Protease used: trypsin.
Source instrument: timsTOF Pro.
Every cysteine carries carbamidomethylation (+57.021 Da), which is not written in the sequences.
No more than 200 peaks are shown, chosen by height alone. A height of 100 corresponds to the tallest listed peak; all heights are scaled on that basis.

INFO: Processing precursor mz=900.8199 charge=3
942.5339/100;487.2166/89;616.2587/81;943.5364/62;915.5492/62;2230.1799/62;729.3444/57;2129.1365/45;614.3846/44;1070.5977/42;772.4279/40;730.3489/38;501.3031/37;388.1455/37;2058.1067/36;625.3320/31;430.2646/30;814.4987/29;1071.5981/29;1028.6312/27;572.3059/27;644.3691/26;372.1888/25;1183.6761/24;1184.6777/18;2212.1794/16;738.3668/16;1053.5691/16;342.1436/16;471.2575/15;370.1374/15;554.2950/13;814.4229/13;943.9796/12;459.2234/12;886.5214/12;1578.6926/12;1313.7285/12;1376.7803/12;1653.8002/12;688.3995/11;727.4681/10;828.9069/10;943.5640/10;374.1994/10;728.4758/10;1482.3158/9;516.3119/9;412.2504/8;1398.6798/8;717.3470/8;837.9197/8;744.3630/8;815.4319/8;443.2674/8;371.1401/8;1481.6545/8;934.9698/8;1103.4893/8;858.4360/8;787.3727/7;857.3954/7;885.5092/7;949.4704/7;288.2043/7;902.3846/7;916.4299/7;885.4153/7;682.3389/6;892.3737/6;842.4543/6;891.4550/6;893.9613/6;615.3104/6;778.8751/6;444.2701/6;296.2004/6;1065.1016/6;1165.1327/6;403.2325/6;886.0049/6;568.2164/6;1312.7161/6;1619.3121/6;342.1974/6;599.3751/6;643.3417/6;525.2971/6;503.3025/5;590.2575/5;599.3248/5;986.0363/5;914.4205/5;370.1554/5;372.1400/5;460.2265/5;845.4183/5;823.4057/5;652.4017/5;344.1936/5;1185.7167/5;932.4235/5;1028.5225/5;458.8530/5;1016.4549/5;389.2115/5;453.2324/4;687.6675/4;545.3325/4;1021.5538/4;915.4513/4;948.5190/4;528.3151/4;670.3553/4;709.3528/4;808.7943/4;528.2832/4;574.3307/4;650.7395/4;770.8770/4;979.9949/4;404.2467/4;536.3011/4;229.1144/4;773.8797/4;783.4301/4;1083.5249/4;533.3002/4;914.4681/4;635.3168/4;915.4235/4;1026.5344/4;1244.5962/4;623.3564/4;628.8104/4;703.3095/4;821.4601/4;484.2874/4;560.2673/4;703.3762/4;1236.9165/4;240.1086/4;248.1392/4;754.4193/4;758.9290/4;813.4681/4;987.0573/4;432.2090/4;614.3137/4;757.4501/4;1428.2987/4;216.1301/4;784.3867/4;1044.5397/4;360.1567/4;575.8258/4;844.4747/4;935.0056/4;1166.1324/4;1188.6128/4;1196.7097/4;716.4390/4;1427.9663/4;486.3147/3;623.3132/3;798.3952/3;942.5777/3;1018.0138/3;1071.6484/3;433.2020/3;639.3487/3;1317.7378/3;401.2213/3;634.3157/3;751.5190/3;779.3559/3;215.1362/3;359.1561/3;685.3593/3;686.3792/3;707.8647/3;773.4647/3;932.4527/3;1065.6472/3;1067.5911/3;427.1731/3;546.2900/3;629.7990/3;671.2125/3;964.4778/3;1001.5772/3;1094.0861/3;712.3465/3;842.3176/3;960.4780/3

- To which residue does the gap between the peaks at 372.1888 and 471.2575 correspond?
  Observed 99.0687, residue mass 99.0684, matched to valine (V).

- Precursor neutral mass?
  Neutral mass: 2699.438 Da; formula: (m/z − 1.00728) × 3.

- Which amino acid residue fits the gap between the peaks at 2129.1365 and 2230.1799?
  The observed gap, 101.0434, agrees with the residue mass of threonine (T), 101.0477.

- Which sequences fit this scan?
  (pyro)-QFLVTASNSQKPSDSVLTSLLAPVSK
ID confidence: 99%

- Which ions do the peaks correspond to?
  y4	430.2646
y5	501.3031
y6	614.3846
y7	727.4681
y8	814.4987
y9	915.5492
y10	1028.6312
y17++	885.5092
y19++	986.0363
y20	2058.1067
y21	2129.1365
y22	2230.1799
y23++	1165.1327
b3	372.1888
b4	471.2575
b5	572.3059
b6	643.3417
b15++	787.3727
b18++	943.9796
y2-H2O	216.1301
y4-H2O	412.2504
y12-H2O	1196.7097
y13-NH3	1312.7161
y22-H2O	2212.1794
b5-H2O	554.2950
b6-H2O	625.3320
b9-NH3	914.4205
b12-NH3++	634.3157
b18-H2O++	934.9698
a3	344.1936
y7 isotope	728.4758
y17++ isotope	886.0049
b9-NH3 isotope	915.4235

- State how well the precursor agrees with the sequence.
  Calculated m/z 900.8200 implies an error of -0.1 ppm.